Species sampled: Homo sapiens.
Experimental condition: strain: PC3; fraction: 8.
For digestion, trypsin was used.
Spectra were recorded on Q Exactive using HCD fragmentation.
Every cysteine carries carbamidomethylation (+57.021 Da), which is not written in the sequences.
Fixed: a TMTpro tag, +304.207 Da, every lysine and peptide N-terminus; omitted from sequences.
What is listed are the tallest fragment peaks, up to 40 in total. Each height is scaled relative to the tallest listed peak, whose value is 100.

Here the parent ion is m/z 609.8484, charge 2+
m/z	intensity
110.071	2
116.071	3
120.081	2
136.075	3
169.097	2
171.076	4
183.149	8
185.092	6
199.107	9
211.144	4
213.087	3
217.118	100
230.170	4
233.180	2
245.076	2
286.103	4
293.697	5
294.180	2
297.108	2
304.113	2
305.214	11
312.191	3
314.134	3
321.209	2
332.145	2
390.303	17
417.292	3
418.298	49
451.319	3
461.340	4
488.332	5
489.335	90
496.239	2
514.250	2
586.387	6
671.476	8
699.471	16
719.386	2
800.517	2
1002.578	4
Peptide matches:
- LAPITSDPT, probability 99%
Molecular formula: C48[13C]7H92N10[15N]2O18; Precursor mass error: -0.5 ppm; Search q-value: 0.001; From protein: Pyruvate kinase PKM (PKM, P14618); Location: 401-409; Organism: Homo sapiens; Observed mass: 1217.682 Da; Specificity: one end was not made by the enzyme; Order not fixed by the main ion series: P8-T9
Fragment annotation:
217.12 → y2
489.34 → b2
418.30 → b1
390.30 → a1
699.47 → b4
305.21 → tag ion
199.11 → y2-H2O
183.15 → int. PI-CO
671.48 → a4
586.39 → b3
185.09 → int. DP-CO
1002.58 → b7
461.34 → a2
211.14 → int. PI
286.10 → int. TSD-H2O
314.13 → y3-H2O
312.19 → int. PIT
213.09 → int. DP
294.18 → int. PIT-H2O
800.52 → b5
332.15 → y3
169.10 → int. AP
514.25 → int. PITSD
304.11 → int. TSD